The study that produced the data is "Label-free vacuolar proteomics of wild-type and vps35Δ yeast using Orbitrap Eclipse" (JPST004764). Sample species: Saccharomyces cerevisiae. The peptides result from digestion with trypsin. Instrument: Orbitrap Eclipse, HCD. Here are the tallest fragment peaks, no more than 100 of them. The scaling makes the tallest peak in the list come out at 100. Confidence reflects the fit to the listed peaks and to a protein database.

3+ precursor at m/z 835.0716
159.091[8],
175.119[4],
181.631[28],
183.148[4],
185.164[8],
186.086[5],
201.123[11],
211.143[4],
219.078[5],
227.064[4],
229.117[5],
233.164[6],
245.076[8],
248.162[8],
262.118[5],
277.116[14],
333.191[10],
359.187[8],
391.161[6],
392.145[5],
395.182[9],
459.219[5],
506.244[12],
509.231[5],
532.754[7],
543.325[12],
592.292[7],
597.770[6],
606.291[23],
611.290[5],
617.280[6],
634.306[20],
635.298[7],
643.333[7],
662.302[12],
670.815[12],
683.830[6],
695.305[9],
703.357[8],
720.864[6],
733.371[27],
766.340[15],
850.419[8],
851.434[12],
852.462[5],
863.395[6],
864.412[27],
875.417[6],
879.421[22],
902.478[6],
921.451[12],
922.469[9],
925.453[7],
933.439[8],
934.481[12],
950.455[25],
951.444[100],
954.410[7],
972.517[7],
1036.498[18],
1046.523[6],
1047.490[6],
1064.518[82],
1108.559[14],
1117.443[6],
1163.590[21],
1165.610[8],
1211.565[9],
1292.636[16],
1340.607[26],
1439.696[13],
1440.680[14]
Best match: AWHNWALANFEVISMVQEETK (near certain, 99%)
Chemical formula: C114H167N29O33S
Calculated monoisotopic mass: 2502.2002 Da
Matched intensity: 69%
Bonds covered: 16 of 20
From protein: Serine/threonine-protein kinase TOR1 (TOR1, P35169)
Protein positions: 1751-1771
Species: Saccharomyces cerevisiae
Order not fixed by the main ion series: A1-H3, T20-K21
Fragment assignments:
ion	m/z
immonium W	159.091
AN internal	186.086
IS internal	201.123
SM internal	219.078
EV internal	229.117
y2	248.162
NF internal	262.118
FE internal	277.116
y3-H2O	359.187
NFE internal	391.161
b3	395.182
y4	506.244
b4	509.231
b9^2	532.754
b10-NH3^2	597.770
b10^2	606.291
y5-NH3	617.280
y5	634.306
b11-NH3^2	662.302
b11^2	670.815
b5	695.305
y6	733.371
b6	766.340
a7	851.434
y7	864.412
b7	879.421
a8	922.469
b8-NH3	933.439
b8	950.455
y8	951.444
y9-H2O	1046.523
b9-NH3	1047.490
b9	1064.518
y10	1163.590
b10	1211.565
y11	1292.636
b11	1340.607
b12	1439.696